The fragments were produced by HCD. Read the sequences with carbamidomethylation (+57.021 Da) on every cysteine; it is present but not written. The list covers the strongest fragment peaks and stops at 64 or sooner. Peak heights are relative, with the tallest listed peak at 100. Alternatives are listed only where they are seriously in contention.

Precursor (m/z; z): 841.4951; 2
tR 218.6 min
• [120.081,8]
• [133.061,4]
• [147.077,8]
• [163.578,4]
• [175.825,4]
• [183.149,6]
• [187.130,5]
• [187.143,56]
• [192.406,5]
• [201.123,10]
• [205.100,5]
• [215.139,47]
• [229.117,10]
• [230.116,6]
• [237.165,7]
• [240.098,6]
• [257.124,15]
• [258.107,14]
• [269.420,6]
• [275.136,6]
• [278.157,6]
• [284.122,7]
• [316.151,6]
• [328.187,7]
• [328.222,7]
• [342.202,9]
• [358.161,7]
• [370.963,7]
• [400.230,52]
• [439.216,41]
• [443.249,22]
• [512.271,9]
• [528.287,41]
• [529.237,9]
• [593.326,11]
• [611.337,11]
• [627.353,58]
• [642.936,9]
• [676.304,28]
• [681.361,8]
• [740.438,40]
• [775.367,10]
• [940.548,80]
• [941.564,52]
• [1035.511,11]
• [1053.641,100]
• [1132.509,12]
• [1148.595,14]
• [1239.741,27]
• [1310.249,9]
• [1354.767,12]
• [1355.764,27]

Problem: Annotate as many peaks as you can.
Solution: 400.230: y(4); 528.287: y(5) +Q; 627.353: y(6) +V; 740.438: y(7) +L; 940.548: y(9) +VT; 1053.641: y(10) +L; 1239.741: y(12) +SV; 1354.767: y(13) +D; 215.139: b(2) +TL; 328.222: b(3) +L; 443.249: b(4) +D; 512.271: b(5)-H2O; 611.337: b(6)-H2O; 187.143: a(2); 201.123: int. VT; 229.117: int. LD; 316.151: int. LDS; 342.202: int. LLD

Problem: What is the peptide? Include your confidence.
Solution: TLLDSVLVTLVQGPAR
Est. probability: 0.99

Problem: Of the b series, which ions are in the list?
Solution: b2, b3 and b4.